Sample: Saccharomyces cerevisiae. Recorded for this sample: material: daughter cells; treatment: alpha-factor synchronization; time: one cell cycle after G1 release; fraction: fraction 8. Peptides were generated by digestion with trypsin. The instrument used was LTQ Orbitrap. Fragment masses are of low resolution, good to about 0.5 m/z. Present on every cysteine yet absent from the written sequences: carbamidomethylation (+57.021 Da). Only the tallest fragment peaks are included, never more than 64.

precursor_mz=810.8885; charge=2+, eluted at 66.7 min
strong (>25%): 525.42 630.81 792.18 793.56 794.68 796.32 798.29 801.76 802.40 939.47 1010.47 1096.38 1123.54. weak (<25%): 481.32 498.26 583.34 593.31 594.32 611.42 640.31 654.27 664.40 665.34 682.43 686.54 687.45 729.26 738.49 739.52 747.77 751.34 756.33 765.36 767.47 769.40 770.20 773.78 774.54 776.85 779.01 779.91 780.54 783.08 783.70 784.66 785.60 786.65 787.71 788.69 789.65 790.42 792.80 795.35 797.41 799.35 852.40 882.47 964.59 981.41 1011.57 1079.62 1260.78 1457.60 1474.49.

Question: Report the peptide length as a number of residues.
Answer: Residue count: 14.

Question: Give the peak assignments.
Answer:
m/z 1010.47: y9
m/z 939.47: y8
m/z 801.76: p-H2O(2+)
m/z 1123.54: y10
m/z 525.42: y4
m/z 1096.38: b10
m/z 630.81: y11(2+)
m/z 1260.78: y11
m/z 682.43: b6
m/z 611.42: b5
m/z 769.40: y6
m/z 981.41: b9
m/z 852.40: b8
m/z 640.31: y5
m/z 664.40: b6-H2O
m/z 498.26: b4
m/z 583.34: a5
m/z 1011.57: y9+i
m/z 593.31: b5-H2O
m/z 882.47: y7
m/z 739.52: b7
m/z 751.34: y6-H2O
m/z 1474.49: b13
m/z 654.27: a6
m/z 770.20: y6+i
m/z 1457.60: b13-NH3

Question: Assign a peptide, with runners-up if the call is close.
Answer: CSIHLAGLEDSQYK
Confidence: 0.99

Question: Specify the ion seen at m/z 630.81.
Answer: Identity of m/z 630.81: y11(2+) - the last 11 residues (HLAGLEDSQYK), charge 2+.